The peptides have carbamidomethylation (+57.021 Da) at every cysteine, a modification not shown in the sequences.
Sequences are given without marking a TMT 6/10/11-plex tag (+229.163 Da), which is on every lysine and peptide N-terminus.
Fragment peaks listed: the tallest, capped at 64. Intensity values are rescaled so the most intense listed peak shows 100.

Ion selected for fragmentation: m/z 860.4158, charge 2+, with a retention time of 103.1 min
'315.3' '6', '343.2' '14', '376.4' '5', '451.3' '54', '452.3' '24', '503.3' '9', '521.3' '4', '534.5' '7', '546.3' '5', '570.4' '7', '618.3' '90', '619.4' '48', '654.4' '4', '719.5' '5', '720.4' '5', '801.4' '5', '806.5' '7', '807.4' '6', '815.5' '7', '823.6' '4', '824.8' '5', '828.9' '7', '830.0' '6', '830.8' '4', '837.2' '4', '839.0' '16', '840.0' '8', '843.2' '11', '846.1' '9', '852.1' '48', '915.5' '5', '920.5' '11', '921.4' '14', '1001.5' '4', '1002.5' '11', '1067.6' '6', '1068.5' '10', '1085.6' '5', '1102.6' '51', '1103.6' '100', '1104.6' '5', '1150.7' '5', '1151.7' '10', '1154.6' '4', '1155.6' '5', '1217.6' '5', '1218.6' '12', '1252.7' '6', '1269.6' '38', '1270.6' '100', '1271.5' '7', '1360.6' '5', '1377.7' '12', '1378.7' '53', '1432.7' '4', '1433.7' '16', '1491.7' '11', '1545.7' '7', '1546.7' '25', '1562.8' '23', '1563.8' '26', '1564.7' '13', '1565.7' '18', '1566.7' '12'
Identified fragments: 451.3 is y3; 1001.5 is y8; 1102.6 is y9; 1217.6 is y10; 1377.7 is y11; 343.2 is b1; 503.3 is b2; 618.3 is b3; 719.5 is b4; 806.5 is b5; 920.5 is b6; 1067.6 is b7; 1154.6 is b8; 1269.6 is b9; 1432.7 is b10; 1545.7 is b11; 1085.6 is y9-NH3; 1360.6 is y11-NH3; 1252.7 is b9-NH3; 315.3 is a1; 619.4 is b3 iso1
Candidate peptides:
  ICDTSNFSDYIR [99%]
Formula: C71[13C]4H115N18[15N]O25S
Matched intensity: 36%
Bonds covered: 11 of 11
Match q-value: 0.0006
Observed mass: 1718.817 Da
Specificity: one end was not made by the enzyme
Stretches of unproven order: none

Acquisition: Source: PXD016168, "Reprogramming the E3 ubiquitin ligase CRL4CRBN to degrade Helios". This sample is of Homo sapiens origin. Recorded for this sample: run type: fraction series; strain: Jurkat; material: cells; health: T-cell acute lymphoblastic leukemia cell line; time: 4 hours; tmt channels: vehicle (DMSO) x3, ALV1 1 µM, ALV2 1 µM; fraction: 8. Digestion protease: trypsin. Spectra from Orbitrap Fusion Lumos, fragmentation method CID. Expect fragment mass errors of up to 0.5 m/z.